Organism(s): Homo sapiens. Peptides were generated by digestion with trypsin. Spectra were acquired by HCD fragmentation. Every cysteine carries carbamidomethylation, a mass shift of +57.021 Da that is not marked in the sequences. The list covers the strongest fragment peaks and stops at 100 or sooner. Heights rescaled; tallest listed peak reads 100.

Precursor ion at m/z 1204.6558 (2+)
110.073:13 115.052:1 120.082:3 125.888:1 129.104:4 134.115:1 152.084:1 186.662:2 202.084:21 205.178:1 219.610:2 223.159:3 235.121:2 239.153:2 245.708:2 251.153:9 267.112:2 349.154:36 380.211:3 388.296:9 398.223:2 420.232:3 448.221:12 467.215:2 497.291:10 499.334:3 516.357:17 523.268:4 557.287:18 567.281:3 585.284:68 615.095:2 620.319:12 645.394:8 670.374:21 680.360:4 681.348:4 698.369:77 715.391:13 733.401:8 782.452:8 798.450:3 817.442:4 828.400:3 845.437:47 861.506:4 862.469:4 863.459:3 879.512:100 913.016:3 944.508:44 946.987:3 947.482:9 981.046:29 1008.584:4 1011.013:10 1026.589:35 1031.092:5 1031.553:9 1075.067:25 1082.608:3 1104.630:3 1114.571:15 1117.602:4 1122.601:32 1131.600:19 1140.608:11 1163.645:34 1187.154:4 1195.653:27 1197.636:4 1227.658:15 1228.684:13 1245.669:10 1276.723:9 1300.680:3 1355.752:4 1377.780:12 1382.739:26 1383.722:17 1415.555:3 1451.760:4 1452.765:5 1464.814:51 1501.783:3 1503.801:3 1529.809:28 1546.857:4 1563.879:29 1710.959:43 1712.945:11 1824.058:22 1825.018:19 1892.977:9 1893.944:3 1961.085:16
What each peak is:
H immonium: 110.073
F immonium: 120.082
y1-H2O: 129.104
b2: 202.084
int HL-CO: 223.159
int PH: 235.121
int HL: 251.153
int HE: 267.112
b3: 349.154
y3: 388.296
int HLF: 398.223
a4: 420.232
b4: 448.221
int FVHL: 497.291
y4-NH3: 499.334
y4: 516.357
int HEQK: 523.268
a5: 557.287
b5-H2O: 567.281
b5: 585.284
int PHEQK: 620.319
y5: 645.394
a6: 670.374
b6-H2O: 680.360
b6-NH3: 681.348
b6: 698.369
y6: 782.452
a7: 817.442
b7-NH3: 828.400
b7: 845.437
y7-H2O: 861.506
y7: 879.512
b8: 944.508
b16++: 946.987
y16++: 981.046
y8-H2O: 1008.584
b17++: 1011.013
y8: 1026.589
b9: 1031.553
b18++: 1075.067
b10-H2O: 1114.571
b19-H2O++: 1122.601
b19++: 1131.600
y9: 1163.645
p-H2O++: 1195.653
b11-H2O: 1227.658
b11: 1245.669
y10: 1276.723
y11: 1377.780
b12: 1382.739
y12: 1464.814
b13: 1529.809
y13-NH3: 1546.857
y13: 1563.879
y14: 1710.959
y15: 1824.058
b16: 1892.977
y16: 1961.085
Plausible peptides: {"SNFVHLFVSTLHFPHEQKIK": 0.99}
PTMs: none | Formula: C114H170N30O28 | Calculated monoisotopic mass: 2407.2801 Da | Mass error: +7.0 ppm | Intensity explained: 85% | Bond coverage: 18 of 19 | From protein: Torsin-1B (TOR1B, O14657) | Measured neutral mass: 2407.297 Da | Order not shown by the fragments: S1-N2